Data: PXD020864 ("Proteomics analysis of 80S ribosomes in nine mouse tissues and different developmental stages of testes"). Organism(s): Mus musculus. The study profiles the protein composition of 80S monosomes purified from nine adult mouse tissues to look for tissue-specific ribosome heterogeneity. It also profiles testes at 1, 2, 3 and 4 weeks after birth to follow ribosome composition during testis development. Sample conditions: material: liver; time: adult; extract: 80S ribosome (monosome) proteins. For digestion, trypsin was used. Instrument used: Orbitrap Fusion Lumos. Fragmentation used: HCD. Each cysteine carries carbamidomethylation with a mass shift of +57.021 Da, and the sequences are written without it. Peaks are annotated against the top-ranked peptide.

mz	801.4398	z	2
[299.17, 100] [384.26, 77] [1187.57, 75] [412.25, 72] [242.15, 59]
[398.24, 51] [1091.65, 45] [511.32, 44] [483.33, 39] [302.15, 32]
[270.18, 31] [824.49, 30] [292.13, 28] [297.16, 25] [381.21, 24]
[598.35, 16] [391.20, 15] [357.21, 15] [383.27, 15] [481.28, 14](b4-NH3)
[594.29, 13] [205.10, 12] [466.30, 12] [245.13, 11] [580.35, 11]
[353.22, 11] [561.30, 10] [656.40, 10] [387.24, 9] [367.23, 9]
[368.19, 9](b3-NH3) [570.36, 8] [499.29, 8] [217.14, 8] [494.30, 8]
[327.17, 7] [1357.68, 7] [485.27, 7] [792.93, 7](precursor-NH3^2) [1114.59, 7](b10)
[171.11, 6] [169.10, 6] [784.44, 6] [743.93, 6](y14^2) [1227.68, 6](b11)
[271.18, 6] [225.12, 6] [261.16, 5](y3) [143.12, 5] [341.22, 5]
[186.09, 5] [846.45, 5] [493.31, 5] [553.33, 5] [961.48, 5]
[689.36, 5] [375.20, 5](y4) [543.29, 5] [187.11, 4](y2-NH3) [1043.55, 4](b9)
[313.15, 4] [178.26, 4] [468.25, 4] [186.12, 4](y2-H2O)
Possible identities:
- DRLLLATMEALNGGK - 0.90
Molecular formula: C68H120N20O22S
Calculated mass: 1600.8607 Da
Mass error: +2.7 ppm
Intensity explained: 6%
Backbone bonds with an ion: 5 of 14
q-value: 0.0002
Order taken from the database: R2-E9, G13-K15
Probably co-isolated: IMGIPEDEQMGLLR, charge 2, m/z 801.40; its peaks: 245.13 (b2) | 302.15 (b3) | 846.45 (y7) | 961.48 (y8) | 1187.57 (y10) | 1357.68 (y12)